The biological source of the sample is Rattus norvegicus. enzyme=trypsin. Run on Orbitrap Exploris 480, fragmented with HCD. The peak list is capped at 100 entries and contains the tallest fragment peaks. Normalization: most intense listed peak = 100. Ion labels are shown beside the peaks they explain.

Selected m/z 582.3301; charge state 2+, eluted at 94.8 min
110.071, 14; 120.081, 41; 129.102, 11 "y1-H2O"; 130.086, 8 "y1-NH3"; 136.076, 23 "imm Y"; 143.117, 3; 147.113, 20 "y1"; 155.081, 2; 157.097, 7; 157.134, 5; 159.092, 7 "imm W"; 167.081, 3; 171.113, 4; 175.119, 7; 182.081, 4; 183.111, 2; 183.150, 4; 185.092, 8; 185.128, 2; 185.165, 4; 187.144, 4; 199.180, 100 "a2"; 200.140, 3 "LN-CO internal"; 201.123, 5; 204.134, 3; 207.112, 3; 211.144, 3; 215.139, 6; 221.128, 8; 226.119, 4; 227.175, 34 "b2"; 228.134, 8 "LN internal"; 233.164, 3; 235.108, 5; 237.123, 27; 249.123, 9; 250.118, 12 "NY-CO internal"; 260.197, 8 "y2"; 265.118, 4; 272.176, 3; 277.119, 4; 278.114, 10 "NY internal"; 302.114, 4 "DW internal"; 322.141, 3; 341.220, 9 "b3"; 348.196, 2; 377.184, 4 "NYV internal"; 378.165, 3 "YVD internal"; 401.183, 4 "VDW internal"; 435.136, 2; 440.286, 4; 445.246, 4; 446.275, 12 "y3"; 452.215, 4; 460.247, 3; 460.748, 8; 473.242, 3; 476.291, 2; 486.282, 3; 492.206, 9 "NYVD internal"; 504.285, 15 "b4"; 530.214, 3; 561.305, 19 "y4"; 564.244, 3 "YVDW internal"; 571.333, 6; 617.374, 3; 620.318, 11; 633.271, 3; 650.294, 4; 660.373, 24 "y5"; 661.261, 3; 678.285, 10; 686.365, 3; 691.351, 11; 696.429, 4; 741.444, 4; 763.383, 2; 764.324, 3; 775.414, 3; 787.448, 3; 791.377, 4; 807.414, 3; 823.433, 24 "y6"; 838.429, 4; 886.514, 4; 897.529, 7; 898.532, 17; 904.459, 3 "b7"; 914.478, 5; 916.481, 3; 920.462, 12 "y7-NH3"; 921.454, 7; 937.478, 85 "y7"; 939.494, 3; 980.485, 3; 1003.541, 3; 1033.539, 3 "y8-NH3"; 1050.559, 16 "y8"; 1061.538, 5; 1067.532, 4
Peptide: LLNYVDWIK [0.99]
Elemental formula: C57H86N12O14
Mass error: +6.0 ppm
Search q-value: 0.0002
Order taken from the database: none